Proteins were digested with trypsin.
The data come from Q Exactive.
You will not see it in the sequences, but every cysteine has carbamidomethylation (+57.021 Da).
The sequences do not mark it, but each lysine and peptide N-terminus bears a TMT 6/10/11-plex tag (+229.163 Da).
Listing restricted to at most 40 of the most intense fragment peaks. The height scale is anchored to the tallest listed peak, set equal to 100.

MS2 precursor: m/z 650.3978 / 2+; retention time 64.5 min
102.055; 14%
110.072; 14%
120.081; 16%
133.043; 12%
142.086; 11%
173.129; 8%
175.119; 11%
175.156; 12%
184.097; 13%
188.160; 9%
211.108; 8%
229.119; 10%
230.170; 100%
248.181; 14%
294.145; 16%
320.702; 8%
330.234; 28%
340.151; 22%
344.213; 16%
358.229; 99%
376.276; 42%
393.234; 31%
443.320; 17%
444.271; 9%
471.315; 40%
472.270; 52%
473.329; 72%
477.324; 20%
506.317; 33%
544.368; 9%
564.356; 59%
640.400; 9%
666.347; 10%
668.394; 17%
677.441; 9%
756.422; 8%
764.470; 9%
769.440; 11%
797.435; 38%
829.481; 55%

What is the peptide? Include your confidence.
QIPGMAPK (98%)

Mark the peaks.
tag ion	230.170
b1	358.229
y2	473.329
y6	829.481
y1	376.276
b2	471.315
a1	330.234
a2	443.320
y3	544.368
b5	756.422

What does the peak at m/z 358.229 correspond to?
The signal at m/z 358.229 is annotated b1: the first residue (Q), charge 1+.

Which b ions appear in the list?
b1, b2 and b5.